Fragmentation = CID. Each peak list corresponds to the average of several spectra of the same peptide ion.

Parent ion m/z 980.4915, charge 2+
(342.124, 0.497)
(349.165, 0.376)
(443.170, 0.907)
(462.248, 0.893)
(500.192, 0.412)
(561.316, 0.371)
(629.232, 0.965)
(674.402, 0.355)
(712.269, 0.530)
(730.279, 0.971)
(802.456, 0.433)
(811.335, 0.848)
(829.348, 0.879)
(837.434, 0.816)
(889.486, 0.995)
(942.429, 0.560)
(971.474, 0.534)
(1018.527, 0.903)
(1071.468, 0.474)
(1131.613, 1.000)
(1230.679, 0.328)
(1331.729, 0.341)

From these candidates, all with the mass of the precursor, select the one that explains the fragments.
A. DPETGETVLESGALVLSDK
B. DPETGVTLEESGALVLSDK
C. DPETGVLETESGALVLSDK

A: DPETGETVLESGALVLSDK.

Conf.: 0.99
Peak annotations: 342.12 b3, 349.17 y3, 443.17 b4, 462.25 y4, 500.19 b5, 561.32 y5, 629.23 b6, 674.40 y6, 712.27 b7-18, 730.28 b7, 802.46 y8, 811.34 b8-18, 829.35 b8, 889.49 y9, 942.43 b9, 971.47 precursor-18^2+, 1018.53 y10, 1071.47 b10, 1131.61 y11, 1230.68 y12, 1331.73 y13